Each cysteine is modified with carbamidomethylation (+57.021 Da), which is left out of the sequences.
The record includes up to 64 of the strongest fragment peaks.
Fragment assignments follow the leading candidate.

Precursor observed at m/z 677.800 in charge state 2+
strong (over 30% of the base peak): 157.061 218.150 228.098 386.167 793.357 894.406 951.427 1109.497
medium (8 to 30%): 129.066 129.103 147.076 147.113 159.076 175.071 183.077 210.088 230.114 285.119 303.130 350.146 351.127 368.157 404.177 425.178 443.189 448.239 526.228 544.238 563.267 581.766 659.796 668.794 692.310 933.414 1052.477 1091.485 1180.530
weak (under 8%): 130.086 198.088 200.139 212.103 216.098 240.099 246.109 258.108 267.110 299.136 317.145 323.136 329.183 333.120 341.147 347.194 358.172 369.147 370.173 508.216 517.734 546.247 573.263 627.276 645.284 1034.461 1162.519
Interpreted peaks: 129.066 is AG internal | 129.103 is y1-H2O | 130.086 is y1-NH3 | 147.076 is a2 | 147.113 is y1 | 157.061 is b2-H2O | 159.076 is SA internal | 175.071 is b2 | 198.088 is SAG-H2O internal | 200.139 is y2-H2O | 212.103 is AGT-H2O internal | 216.098 is SAG internal | 218.150 is y2 | 228.098 is b3-H2O | 230.114 is AGT internal | 246.109 is b3 | 285.119 is b4-H2O | 303.130 is b4 | 317.145 is SAGT internal | 329.183 is y3-H2O | 347.194 is y3 | 386.167 is b5-H2O | 404.177 is b5 | 443.189 is b6-H2O | 448.239 is y4 | 517.734 is y10-H2O++ | 544.238 is b7-H2O | 563.267 is y5 | 581.766 is y12-H2O++ | 645.284 is b8-H2O | 668.794 is p-H2O++ | 692.310 is y6 | 793.357 is y7 | 894.406 is y8 | 933.414 is y9-H2O | 951.427 is y9 | 1034.461 is y10-H2O | 1052.477 is y10 | 1091.485 is y11-H2O | 1109.497 is y11 | 1162.519 is y12-H2O | 1180.530 is y12
Suggested sequence: SSAGTGTTEDTEAK (secure, 99%)
PTMs: none
Molecular formula: C52H87N15O27
Share of listed intensity explained: 82%
Bond coverage: 12 of 13
Source protein: SAP domain-containing ribonucleoprotein (SARNP, P82979)
Stretches of unproven order: none

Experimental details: The origin of the sample is Homo sapiens. The spectra were recorded with HCD fragmentation.